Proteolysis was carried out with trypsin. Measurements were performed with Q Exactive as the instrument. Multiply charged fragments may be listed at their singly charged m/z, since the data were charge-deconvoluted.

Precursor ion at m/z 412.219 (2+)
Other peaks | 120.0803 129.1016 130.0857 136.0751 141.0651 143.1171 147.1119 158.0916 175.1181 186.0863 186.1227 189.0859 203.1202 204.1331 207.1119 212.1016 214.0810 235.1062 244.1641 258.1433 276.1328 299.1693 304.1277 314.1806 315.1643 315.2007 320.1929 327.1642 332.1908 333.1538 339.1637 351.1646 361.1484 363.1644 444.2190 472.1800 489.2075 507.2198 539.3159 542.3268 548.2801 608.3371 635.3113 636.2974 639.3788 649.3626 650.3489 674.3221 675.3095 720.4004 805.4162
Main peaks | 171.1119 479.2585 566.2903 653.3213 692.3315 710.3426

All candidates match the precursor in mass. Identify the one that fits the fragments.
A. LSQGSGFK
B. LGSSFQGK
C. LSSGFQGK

Option B.

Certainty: confident
Peak labels: 147.1119 y1, 204.1331 y2, 332.1908 y3, 479.2585 y4, 566.2903 y5, 653.3213 y6, 327.1642 y6^2+, 710.3426 y7, 171.1119 b2, 258.1433 b3, 129.1016 y1-H2O, 130.0857 y1-NH3, 186.1227 y2-H2O, 314.1806 y3-H2O, 315.1643 y3-NH3, 548.2801 y5-H2O, 635.3113 y6-H2O, 636.2974 y6-NH3, 692.3315 y7-H2O, 143.1171 a2, 158.0916 internal QG-CO, 186.0863 internal QG, 207.1119 internal SF-CO, 235.1062 internal SF, 276.1328 internal FQ, 333.1538 internal FQG, 363.1644 internal SFQ, 120.0803 Imm-F